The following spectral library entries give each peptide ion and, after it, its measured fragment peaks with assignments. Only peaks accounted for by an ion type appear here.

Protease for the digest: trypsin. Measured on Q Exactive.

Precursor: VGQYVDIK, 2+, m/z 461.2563
72.081	999	immonium V
86.097	279	immonium L/I
129.102	376	a2
130.085	138	y1-NH3
136.076	125	immonium Y
147.112	216	y1
157.097	123	b2
186.087	73	GQ internal
260.197	245	y2
285.155	54	b3
310.175	77	y5-H2O++
349.150	47	GQY internal
375.223	84	y3
378.165	94	YVD internal
474.292	41	y4
637.355	52	y5
747.401	38	y6-H2O
Match confidence: 0.99

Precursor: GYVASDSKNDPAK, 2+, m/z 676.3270
136.076	253	immonium Y
171.113	120	VA internal
193.097	986	a2
218.150	164	y2
221.092	943	b2
315.203	875	y3
320.160	484	b3
445.203	123	DSKN internal
544.273	113	y5
759.400	329	y7
874.426	261	y8
961.459	532	y9
1032.498	999	y10
1037.453	301	b10
1131.564	348	y11
1351.647	329	parent
Match confidence: 0.99

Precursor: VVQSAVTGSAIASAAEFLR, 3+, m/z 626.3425
157.134	69	AI-CO internal
159.076	77	SA internal
171.150	200	a2
175.118	191	y1
185.128	102	AI internal
258.145	55	SAV internal
327.202	71	b3
386.203	67	VQSA internal
435.271	170	y3
467.261	79	b5-H2O
485.272	119	b5
564.315	216	y4
584.341	117	b6
635.351	488	y5
706.388	363	y6
724.398	91	b8-H2O
793.420	900	y7
811.433	130	b9-H2O
846.444	111	y8-H2O
864.457	999	y8
882.467	213	b10-H2O
900.476	54	b10
977.540	235	y9
1048.576	61	y10
1192.630	69	y12
1293.681	73	y13
Match confidence: 0.99

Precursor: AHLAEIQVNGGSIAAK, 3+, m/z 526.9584
110.071	222	immonium H
129.102	385	y1-H2O
147.113	236	y1
209.102	361	b2
218.150	160	y2
289.187	260	y3
322.187	379	b3
393.224	168	b4
522.267	999	b5
603.347	384	y7
635.350	617	b6
700.361	181	y8-NH3
717.389	619	y8
763.409	301	b7
816.458	219	y9
Match confidence: 0.99

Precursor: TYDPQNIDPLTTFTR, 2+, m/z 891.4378
136.076	40	immonium Y
175.119	95	y1
226.118	161	PQ internal
228.135	46	NI internal
237.123	116	a2
340.161	128	PQN internal
380.145	49	b3
423.235	31	y3
453.244	63	PQNI internal
455.188	43	DPQN internal
524.284	39	y4
568.273	81	PQNID internal
625.331	56	y5
835.466	999	y7
950.494	374	y8
1063.578	150	y9
1177.621	267	y10
1288.656	50	y11-NH3
1385.706	46	y12-NH3
1402.734	115	y12
Match confidence: 0.99

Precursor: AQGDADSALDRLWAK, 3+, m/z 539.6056
129.102	537	y1-H2O
147.113	469	y1
183.077	483	b2-NH3
187.073	140	DA internal
200.103	416	b2
200.139	124	y2-H2O
218.150	337	y2
244.092	132	GDA internal
337.212	295	y5++
355.124	161	b4-NH3
673.415	256	y5
788.441	321	y6
901.525	553	y7
972.563	402	y8
1059.594	999	y9
1174.623	567	y10
1245.659	477	y11
1417.704	786	y13
1527.754	248	y14-H2O
1528.742	318	y14-NH3
Match confidence: 0.99